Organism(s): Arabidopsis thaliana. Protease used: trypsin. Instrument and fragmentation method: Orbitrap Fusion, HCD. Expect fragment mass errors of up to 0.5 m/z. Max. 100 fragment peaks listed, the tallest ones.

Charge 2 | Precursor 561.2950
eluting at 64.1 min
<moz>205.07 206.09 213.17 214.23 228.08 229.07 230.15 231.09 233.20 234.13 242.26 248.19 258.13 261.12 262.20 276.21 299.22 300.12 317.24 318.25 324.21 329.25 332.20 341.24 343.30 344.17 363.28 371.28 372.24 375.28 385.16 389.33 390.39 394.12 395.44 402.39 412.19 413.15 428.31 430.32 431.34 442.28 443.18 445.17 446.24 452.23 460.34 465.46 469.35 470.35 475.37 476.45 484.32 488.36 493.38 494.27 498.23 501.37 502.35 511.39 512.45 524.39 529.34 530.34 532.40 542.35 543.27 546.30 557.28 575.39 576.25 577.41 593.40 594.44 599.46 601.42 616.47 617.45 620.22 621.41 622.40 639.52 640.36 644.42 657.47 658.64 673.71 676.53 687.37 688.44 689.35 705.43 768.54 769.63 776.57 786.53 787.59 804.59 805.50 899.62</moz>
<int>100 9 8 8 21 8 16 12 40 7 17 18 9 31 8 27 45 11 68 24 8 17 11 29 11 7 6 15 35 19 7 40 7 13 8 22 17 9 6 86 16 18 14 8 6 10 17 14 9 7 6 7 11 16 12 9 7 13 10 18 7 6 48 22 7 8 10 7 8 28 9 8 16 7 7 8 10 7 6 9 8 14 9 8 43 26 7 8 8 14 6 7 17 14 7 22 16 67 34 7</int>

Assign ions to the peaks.
205.07  y2
299.22  b3-H2O
317.24  b3
318.25  y3
430.32  b4
431.34  b4 13C
465.46  y4
511.39  b5-H2O
529.34  b5
530.34  b5 13C
575.39  y5-H2O
576.25  y5-H2O 13C
593.40  y5
594.44  y5 13C
657.47  b6
786.53  b7-H2O
804.59  b7
805.50  y7
899.62  b8-H2O

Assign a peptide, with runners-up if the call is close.
STQLVQFLAD, near certain

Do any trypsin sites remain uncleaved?
No, none.

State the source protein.
ATP-dependent RNA helicase DEAH11, chloroplastic (At4g01020, P0CE10), residues 333 to 342; number of other genes with the same peptide: 7.

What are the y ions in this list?
y2, y3, y4, y5 and y7.

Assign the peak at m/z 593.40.
The ion y5 accounts for m/z 593.40: the last 5 residues (QFLAD), charge 1+.